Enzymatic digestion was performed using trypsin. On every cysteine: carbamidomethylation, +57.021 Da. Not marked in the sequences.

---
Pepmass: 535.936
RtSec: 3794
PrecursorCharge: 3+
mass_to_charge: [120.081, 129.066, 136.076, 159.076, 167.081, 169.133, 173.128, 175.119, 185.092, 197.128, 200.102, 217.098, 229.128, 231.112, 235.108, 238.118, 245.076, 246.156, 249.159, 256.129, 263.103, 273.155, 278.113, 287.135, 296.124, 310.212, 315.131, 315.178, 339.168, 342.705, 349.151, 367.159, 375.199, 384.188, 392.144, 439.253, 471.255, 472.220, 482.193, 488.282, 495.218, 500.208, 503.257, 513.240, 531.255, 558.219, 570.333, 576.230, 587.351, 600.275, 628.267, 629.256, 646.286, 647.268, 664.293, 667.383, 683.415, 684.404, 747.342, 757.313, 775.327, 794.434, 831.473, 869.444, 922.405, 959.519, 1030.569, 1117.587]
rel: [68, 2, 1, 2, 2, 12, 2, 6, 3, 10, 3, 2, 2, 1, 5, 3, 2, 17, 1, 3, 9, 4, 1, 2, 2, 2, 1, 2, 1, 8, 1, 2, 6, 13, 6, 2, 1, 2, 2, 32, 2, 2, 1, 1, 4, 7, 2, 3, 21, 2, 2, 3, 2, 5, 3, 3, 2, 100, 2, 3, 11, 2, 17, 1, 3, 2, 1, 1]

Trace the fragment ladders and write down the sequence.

Taking the precursor at m/z 535.936 with its charge of 3+, we get a neutral mass of 1604.786 Da.

y ladder, starting at 19.018 for water plus a proton, read from the C-terminus:
y1 175.119: +156.101 = R
y2 246.156: +71.037 = A
y3 375.199: +129.043 = E
y4 488.282: +113.083 = L/I
y5 587.351: +99.069 = V
y6 684.404: +97.053 = P
y7 831.473: +147.069 = F
y9 1030.569: +199.096 = a gap consistent with A + Q
From the last y ion to the intact peptide (MH+): 575.22 = an unresolved gap

b ladder (N-terminus first), start = proton (1.007):
b2 263.103: +262.096 = a gap consistent with D + F, or M + M
b3 392.144: +129.041 = E
b5 576.230: +184.086 = a gap consistent with P + S
b6 647.268: +71.038 = A
b7 775.327: +128.059 = Q

Partial sequence: (262.096 Da)E(184.086 Da)AQFPVLEAR. I and L are not distinguished.

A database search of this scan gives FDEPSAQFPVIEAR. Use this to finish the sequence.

- FD: calculated 262.095, observed 262.096
- PS: calculated 184.085, observed 184.086
The peptide's calculated mass is 1604.783 Da.

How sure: 99%
Fragment annotation:
| m/z | ion |
|---|---|
| 684.40 | y6 |
| 120.08 | imm(F) |
| 488.28 | y4 |
| 587.35 | y5 |
| 246.16 | y2 |
| 831.47 | y7 |
| 384.19 | internal PSAQ |
| 169.13 | internal PV-CO |
| 775.33 | b7 |
| 197.13 | internal PV |
| 263.10 | b2 |
| 342.71 | y6++ |
| 558.22 | b5-H2O |
| 375.20 | y3 |
| 392.14 | b3 |
| 175.12 | y1 |
| 235.11 | a2 |
| 647.27 | b6 |
| 531.26 | internal PSAQF |
| 629.26 | b6-H2O |
| 185.09 | internal PS |
| 757.31 | b7-H2O |
| 238.12 | internal PSA-H2O |
| 667.38 | y6-NH3 |
| 256.13 | internal PSA |
| 200.10 | internal AQ |
| 576.23 | b5 |
| 167.08 | internal PS-H2O |
| 245.08 | internal DE |
| 439.25 | internal PVIE |
| 287.14 | internal SAQ |
| 229.13 | y2-NH3 |
| 159.08 | internal SA |
| 310.21 | internal PVI |
| 1030.57 | y9 |
| 471.26 | y4-NH3 |